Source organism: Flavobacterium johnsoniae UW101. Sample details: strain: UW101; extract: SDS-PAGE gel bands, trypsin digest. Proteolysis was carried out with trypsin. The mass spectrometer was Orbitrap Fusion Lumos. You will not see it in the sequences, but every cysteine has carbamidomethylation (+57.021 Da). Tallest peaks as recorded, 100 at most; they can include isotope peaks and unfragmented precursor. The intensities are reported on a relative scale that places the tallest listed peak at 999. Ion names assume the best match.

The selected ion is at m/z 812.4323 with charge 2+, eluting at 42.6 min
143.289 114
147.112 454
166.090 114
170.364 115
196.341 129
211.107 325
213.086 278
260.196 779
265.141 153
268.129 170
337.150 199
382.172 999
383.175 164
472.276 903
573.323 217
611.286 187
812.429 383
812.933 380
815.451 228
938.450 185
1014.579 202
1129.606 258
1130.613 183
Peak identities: 147.112 [y1 +K] | 260.196 [y2 +L] | 472.276 [y4 +PD] | 573.323 [y5 +T] | 815.451 [y7 +EL] | 1014.579 [y9 +AK] | 1129.606 [y10 +D] | 211.107 [b2 +LN[Ammonia-loss]] | 268.129 [b3 +G] | 382.172 [b4 +N] | 938.450 [b9] | 812.429 [parent++] | 213.086 [int(PD)] | 383.175 [b4 M+1] | 812.933 [parent++ M+1] | 1130.613 [y10 M+1]
Peptide call: LN[Ammonia-loss]GNLDAKELTPDLK, likely